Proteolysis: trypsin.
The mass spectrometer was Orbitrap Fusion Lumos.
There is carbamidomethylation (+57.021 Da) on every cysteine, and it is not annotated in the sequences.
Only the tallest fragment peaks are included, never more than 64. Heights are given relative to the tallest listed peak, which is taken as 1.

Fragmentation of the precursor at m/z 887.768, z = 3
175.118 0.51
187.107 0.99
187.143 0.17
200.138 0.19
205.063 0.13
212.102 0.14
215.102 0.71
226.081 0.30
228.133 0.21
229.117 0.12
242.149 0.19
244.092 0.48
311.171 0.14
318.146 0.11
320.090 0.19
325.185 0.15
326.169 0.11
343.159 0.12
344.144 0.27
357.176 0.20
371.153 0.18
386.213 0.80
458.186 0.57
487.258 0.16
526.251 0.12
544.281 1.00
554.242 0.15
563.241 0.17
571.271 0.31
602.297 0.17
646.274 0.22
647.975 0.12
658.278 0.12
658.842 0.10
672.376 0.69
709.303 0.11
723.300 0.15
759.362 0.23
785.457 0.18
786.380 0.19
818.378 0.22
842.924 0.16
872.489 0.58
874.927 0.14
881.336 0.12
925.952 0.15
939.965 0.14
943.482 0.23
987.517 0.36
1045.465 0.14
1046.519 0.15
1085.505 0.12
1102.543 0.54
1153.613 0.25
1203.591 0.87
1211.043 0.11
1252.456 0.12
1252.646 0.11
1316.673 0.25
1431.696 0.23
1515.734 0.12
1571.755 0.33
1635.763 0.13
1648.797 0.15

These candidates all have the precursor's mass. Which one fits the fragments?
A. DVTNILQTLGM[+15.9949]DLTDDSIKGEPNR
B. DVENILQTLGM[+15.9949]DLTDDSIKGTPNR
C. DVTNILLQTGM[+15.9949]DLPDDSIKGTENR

B, namely DVENILQTLGM[+15.9949]DLTDDSIKGTPNR. Tally of matched b and y ions: 3 for A, 21 for B and 2 for C.

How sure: 0.99
Ions assigned: 175.118: y(1), 386.213: y(3), 487.258: y(4), 544.281: y(5), 672.376: y(6), 785.457: y(7), 872.489: y(8), 987.517: y(9), 1102.543: y(10), 1203.591: y(11), 602.297: y(11)++, 1316.673: y(12), 658.842: y(12)++, 1431.696: y(13), 1635.763: y(15), 818.378: y(15)++, 874.927: y(16)++, 215.102: b(2), 344.144: b(3), 458.186: b(4), 571.271: b(5), 1571.755: y(15)-CH4SO, 786.380: y(15)-CH4SO++, 842.924: y(16)-CH4SO++, 554.242: b(5)-NH3, 187.107: a(2), 200.138: int NI-CO, 205.063: int GM[+15.9949], 212.102: int PN, 226.081: int EN-H2O, 228.133: int NI, 229.117: int VE, 242.149: int LQ, 244.092: int EN, 318.146: int LGM[+15.9949], 320.090: int GM[+15.9949]D, 343.159: int VEN, 357.176: int ENI